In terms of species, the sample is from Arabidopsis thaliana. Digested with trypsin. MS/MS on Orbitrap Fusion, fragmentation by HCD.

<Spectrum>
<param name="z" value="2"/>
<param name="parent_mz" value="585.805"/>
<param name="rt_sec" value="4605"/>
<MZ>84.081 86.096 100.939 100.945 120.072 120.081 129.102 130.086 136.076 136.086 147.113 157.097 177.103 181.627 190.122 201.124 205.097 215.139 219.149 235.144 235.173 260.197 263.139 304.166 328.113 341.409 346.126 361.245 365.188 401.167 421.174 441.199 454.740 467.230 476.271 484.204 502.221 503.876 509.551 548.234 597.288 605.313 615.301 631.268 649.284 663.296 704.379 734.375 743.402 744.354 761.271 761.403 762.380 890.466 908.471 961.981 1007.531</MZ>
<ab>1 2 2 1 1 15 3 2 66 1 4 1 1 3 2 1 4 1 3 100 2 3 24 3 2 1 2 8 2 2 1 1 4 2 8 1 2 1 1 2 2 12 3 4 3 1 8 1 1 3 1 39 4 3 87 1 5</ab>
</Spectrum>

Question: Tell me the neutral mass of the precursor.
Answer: (m/z − 1.00728) × 2 = 1169.595 Da.

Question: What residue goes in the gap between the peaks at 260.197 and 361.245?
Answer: A residue mass of 101.048, that of threonine (T), matches the observed gap of 101.048.

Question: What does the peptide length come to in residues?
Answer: Number of residues: 10.

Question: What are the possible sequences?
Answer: YVFGVEDTLK 99%

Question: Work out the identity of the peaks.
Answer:
147.11: y1
260.20: y2
361.25: y3
476.27: y4
605.31: y5
704.38: y6
761.40: y7
908.47: y8
454.74: y8++
1007.53: y9
263.14: b2
467.23: b4
129.10: y1-H2O
130.09: y1-NH3
890.47: y8-H2O
235.14: a2
157.10: int GV
177.10: int FG-CO
205.10: int FG
215.14: int TL
304.17: int VFG
328.11: int EDT-H2O
346.13: int EDT
401.17: int GVED
84.08: imm. K-NH3
86.10: imm. L/I
120.08: imm. F
136.08: imm. Y

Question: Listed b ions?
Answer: b2 and b4.

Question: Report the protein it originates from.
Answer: Eukaryotic peptide chain release factor subunit 1-2 (ERF1-2, Q9LPV8), residues 300 to 309; it is shared, with other genes numbering 2.

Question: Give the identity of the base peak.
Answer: The ion a2 accounts for m/z 235.144: the first 2 residues (YV), charge 1+, minus CO.

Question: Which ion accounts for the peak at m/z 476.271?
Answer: m/z 476.271 is assigned as y4, that is, the last 4 residues (DTLK), charge 1+.